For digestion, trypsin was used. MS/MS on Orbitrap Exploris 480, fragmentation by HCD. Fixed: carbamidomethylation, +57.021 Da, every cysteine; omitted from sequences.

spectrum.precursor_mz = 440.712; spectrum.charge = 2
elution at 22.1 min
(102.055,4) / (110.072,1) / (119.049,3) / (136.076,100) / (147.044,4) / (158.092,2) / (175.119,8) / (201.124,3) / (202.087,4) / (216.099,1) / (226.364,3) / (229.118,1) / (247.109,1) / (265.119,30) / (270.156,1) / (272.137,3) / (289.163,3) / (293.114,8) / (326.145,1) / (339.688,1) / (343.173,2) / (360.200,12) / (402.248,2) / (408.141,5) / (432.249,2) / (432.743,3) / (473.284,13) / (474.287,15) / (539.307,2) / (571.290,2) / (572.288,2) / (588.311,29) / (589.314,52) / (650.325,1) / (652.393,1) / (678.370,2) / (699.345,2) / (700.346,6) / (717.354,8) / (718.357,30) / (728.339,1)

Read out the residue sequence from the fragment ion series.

In neutral form, the 2+ precursor at m/z 440.712 has a mass of 879.409 Da.

The y series is read from the C-terminus and starts from water plus a proton (19.018):
y1 175.119: +156.101 = R
y2 289.163: +114.044 = N
y3 360.200: +71.037 = A
y4 473.284: +113.084 = L/I
y5 588.311: +115.027 = D
y6 717.354: +129.043 = E
From the end of the y ladder to the whole peptide (MH+): 163.06 = Y

Stepping through the b ions from the N-terminus, beginning from a proton (1.007):
b2 293.114: +292.107 = a gap that fits E + Y (order open)
b3 408.141: +115.027 = D

Sequence matched: YEDIANR (theoretical mass 879.409 Da). Caveat: nothing in these steps tells L from I.

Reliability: 99%
Assignments: 175.119 y1+ | 289.163 y2+ | 360.200 y3+ | 473.284 y4+ | 588.311 y5+ | 717.354 y6+ | 293.114 b2+ | 408.141 b3+ | 158.092 y1-NH3+ | 272.137 y2-NH3+ | 343.173 y3-NH3+ | 571.290 y5-NH3+ | 699.345 y6-H2O+ | 265.119 a2+ | 201.124 internal-DI-CO | 229.118 internal-DI | 102.055 imm(E) | 136.076 imm(Y)